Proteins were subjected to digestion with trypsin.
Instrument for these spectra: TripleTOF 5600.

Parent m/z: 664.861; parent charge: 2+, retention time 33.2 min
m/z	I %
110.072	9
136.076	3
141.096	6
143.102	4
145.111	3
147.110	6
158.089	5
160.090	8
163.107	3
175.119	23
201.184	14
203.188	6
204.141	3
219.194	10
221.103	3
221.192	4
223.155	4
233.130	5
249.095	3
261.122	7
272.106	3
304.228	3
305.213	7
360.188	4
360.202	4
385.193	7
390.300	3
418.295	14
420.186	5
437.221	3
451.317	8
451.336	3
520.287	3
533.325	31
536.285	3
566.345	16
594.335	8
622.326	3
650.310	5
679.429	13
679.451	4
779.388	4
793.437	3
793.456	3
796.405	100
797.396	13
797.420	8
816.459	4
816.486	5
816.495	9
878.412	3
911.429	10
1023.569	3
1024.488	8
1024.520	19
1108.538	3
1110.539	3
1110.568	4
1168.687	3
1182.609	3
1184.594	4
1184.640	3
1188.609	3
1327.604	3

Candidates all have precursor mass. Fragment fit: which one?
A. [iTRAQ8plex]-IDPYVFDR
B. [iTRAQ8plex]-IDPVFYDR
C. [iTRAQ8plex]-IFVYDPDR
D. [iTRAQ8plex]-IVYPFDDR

A ([iTRAQ8plex]-IDPYVFDR). A count of matched b and y ions gives 8 for A, 5 for B, 3 for C and 3 for D.

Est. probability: 0.99
Assignments: 136.076 is Imm-Y | 175.119 is y1+ | 233.130 is PY-CO internal | 261.122 is PY internal | 305.213 is intact tag | 390.300 is a1+ | 418.295 is b1+ | 420.186 is y3-NH3+ | 437.221 is y3+ | 533.325 is b2+ | 536.285 is y4+ | 779.388 is y6-NH3+ | 793.437 is b4+ | 796.405 is y6+ | 911.429 is y7+